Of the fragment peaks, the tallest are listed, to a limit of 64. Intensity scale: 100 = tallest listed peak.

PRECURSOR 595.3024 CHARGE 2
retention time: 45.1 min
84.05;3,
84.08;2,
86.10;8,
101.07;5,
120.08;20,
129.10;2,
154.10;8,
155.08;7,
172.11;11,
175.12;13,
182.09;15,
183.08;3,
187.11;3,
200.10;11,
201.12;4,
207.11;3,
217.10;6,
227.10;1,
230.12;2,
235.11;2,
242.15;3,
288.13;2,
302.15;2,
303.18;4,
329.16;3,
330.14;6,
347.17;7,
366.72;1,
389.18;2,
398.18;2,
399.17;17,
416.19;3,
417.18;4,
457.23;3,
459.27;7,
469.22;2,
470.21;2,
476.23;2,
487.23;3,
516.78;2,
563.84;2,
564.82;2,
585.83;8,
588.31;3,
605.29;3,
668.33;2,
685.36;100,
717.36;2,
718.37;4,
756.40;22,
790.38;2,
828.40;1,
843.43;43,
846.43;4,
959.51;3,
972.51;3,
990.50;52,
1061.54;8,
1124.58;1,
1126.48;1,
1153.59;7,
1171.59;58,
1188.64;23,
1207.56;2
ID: QAFSAPENAVR (confidence 99%)
Mods: none; Theoretical neutral mass: 1188.5887 Da; Precursor mass error: +1.3 ppm; Cleavages seen: 8 of 10; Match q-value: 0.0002; Protein match: Protein C10 (C12orf57, Q99622); Residues: 25-35; Species: Homo sapiens; Neutral mass: 1188.590 Da
Assignments:
84.05	imm E-H2O
101.07	a1
120.08	imm F
172.11	a2
175.12	y1
182.09	b2-H2O
183.08	b2-NH3
200.10	b2
207.11	int(FS-CO)
217.10	int(FS-H2O)
227.10	int(PE)
235.11	int(FS)
329.16	b3-H2O
330.14	b3-NH3
347.17	b3
416.19	b4-H2O
417.18	b4-NH3
459.27	y4
487.23	b5-H2O
588.31	y5
668.33	y6-NH3
685.36	y6
756.40	y7
843.43	y8
990.50	y9
1061.54	y10

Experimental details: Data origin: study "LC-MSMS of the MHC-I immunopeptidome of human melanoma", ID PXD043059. Taxonomy: Homo sapiens. Recorded for this sample: extract: MHC class I immunoprecipitated peptides. Note that the peptides were measured with no protease digestion. The measurements were made on orbitrap.